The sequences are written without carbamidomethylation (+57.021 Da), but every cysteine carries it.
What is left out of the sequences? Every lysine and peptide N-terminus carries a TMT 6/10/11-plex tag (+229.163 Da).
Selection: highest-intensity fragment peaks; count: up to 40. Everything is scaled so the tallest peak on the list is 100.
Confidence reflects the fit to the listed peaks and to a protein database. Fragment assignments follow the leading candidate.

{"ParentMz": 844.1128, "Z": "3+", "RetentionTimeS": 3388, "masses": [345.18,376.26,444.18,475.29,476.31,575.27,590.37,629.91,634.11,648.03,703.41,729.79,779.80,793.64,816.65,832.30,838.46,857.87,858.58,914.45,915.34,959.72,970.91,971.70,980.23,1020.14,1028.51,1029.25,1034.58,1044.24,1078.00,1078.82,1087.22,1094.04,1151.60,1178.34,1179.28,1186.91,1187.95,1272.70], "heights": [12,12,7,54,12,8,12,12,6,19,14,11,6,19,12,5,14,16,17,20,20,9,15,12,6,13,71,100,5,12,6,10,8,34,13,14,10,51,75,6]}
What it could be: unidentified

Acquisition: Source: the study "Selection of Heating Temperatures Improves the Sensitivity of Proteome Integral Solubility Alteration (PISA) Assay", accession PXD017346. The sample is from Homo sapiens. Recorded for this sample: material: cell line lysate. Protease for the digest: trypsin. MS2 spectra: CID, acquired on Orbitrap Fusion. Fragment m/z values are accurate only to about 0.5.